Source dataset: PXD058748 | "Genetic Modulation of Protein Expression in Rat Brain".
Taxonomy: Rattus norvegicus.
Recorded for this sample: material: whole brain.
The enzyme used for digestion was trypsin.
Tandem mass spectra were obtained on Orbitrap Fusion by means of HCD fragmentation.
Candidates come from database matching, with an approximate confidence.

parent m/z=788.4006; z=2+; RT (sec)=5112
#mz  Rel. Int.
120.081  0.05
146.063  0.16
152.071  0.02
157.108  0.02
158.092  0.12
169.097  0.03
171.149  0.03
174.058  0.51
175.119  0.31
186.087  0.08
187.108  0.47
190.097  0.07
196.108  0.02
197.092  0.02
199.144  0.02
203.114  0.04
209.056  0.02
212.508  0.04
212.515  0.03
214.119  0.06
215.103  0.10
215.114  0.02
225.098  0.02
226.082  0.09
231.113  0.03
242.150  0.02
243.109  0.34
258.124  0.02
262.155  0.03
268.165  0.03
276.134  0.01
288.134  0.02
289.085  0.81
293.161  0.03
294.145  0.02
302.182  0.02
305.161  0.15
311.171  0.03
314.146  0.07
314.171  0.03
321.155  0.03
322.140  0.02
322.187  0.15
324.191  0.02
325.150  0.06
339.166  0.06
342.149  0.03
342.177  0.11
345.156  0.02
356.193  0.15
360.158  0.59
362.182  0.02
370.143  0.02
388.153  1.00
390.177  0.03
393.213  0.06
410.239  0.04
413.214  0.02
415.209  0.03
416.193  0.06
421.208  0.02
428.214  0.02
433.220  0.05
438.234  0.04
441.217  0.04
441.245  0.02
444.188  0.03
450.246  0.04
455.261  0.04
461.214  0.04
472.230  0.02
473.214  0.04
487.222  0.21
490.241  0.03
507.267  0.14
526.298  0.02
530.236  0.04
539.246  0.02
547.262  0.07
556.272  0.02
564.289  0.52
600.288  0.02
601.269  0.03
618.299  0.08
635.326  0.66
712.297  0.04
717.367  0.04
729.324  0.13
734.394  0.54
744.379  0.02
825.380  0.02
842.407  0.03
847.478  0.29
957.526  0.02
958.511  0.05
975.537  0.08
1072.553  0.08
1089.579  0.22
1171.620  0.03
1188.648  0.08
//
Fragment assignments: 120.08: imm. F; 146.06: a1; 157.11: y1-H2O; 158.09: y1-NH3; 171.15: internal VV-CO; 174.06: b1; 175.12: y1; 186.09: internal GQ; 187.11: internal DV-CO; 199.14: internal VV; 214.12: internal VN; 215.10: internal DV; 215.11: internal NQ-CO; 242.15: internal QL; 243.11: internal NQ; 276.13: internal QF; 289.09: b2; 305.16: y2-NH3; 314.15: internal AGGQ; 314.17: internal DVV; 322.19: y2; 342.18: internal VNQ; 356.19: internal NQL; 360.16: a3; 370.14: b3-H2O; 388.15: b3; 390.18: internal GGQF; 428.21: internal DVVN; 433.22: y3-NH3; 441.25: internal VVNQ; 450.25: y3; 455.26: internal VNQL; 487.22: b4; 490.24: y4-NH3; 507.27: y4; 547.26: y5-NH3; 564.29: y5; 601.27: b5; 618.30: y6-NH3; 635.33: y6; 712.30: b6-NH3; 717.37: y7-NH3; 729.32: b6; 734.39: y7; 825.38: b7-NH3; 842.41: b7; 847.48: y8; 958.51: y9-NH3; 975.54: y9; 1072.55: y10-NH3; 1089.58: y10; 1171.62: y11-NH3; 1188.65: y11
ID: (+42.01)-MDVVNQLVAGGQFR - 99%
PTMs: acetylation on the N-terminus | Theoretical neutral mass: 1574.7875 Da | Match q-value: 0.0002 | Protein match: Synaptophysin (Syp, P07825) | Taxon: Rattus norvegicus | Neutral mass: 1574.787 Da | Order not shown by the fragments: none